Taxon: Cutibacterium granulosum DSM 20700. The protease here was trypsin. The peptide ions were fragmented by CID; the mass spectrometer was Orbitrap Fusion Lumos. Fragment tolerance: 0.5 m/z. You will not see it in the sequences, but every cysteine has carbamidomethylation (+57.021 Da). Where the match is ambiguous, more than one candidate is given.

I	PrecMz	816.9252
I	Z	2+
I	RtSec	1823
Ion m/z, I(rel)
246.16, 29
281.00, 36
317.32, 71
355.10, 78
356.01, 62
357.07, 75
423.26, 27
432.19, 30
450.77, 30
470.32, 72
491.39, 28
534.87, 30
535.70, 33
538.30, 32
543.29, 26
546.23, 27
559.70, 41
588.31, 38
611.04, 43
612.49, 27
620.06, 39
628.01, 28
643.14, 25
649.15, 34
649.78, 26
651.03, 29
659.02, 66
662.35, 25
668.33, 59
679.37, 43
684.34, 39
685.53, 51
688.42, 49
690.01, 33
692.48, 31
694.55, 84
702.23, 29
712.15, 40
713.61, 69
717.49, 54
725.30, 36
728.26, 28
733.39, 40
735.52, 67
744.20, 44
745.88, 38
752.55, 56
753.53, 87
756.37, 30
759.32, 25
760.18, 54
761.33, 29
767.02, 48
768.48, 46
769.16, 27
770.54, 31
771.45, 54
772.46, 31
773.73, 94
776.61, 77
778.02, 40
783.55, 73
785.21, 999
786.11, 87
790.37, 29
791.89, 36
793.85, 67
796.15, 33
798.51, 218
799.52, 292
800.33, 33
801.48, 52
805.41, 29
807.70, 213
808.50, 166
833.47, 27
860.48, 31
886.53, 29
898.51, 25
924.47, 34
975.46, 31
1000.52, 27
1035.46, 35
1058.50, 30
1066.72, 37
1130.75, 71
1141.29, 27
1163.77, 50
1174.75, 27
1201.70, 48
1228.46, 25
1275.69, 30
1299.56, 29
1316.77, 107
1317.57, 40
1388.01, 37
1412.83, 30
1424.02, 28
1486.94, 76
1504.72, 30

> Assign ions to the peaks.
y2 = 246.16; y3 = 317.32; y7 = 717.49; y11 = 1163.77; b4 = 470.32; b10 = 1130.75; b11 = 1201.70; b12 = 1316.77; b14 = 1486.94; y12-NH3 = 1275.69; b8-H2O = 898.51; b9-NH3 = 1000.52; b13++ or y13-H2O++ = 694.55; precursor-H2O++ = 807.70; b12 13C = 1317.57

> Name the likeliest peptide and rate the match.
{"RALEQGM(+15.99)NTLADAVK": 0.99}

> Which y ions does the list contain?
y2, y3, y7 and y11.

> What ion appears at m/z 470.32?
m/z 470.32 corresponds to b4, i.e. the first 4 residues (RALE), charge 1+.

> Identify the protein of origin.
Chaperonin GroEL (groEL, U1F8I4), residues 13 to 27.